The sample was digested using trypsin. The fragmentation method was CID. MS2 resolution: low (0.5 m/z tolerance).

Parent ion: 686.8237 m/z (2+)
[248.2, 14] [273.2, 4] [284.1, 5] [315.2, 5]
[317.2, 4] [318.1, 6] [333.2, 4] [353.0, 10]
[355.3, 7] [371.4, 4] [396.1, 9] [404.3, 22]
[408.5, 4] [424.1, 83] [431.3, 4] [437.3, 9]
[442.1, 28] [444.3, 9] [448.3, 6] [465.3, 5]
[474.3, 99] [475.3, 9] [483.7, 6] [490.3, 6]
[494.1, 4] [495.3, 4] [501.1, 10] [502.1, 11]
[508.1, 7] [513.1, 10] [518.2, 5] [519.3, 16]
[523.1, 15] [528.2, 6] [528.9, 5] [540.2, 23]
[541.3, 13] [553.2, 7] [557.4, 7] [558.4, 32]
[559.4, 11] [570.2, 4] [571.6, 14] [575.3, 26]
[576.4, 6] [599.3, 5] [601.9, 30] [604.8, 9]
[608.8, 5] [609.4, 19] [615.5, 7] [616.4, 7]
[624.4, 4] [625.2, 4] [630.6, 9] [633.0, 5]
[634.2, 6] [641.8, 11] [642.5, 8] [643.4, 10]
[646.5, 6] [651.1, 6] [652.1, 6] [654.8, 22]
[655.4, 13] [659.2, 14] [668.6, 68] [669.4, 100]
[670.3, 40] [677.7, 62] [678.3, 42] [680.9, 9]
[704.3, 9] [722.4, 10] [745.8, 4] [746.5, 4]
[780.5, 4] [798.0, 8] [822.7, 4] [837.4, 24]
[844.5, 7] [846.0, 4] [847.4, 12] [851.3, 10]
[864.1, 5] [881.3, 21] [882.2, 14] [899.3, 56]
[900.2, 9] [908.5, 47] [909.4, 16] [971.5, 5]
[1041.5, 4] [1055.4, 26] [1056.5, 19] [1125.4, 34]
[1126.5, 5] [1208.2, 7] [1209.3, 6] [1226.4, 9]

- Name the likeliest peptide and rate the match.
  IGFFGM[Oxidation]ETPETK
Match confidence: almost certain

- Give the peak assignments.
  669.4,b6
474.3,y4
677.7,prec-H2O++
899.3,b8
908.5,y8
670.3,b6 iso1
1125.4,b10
601.9,y10++
1055.4,y9
575.3,y5
881.3,b8-H2O
1056.5,y9 iso1
909.4,y8 iso1
248.2,y2
882.2,b8-H2O iso1
851.3,y7
353.0,y6++
630.6,y11++
900.2,b8 iso1
475.3,y4 iso1
437.3,a4
704.3,y6
1226.4,b11
557.4,y5-H2O
576.4,y5 iso1
318.1,b3
1126.5,b10 iso1
465.3,b4

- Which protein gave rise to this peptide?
  5'-nucleotidase (SAMN02745229_03951, A0A1M6FPE3, Butyrivibrio fibrisolvens), residues 173 to 184.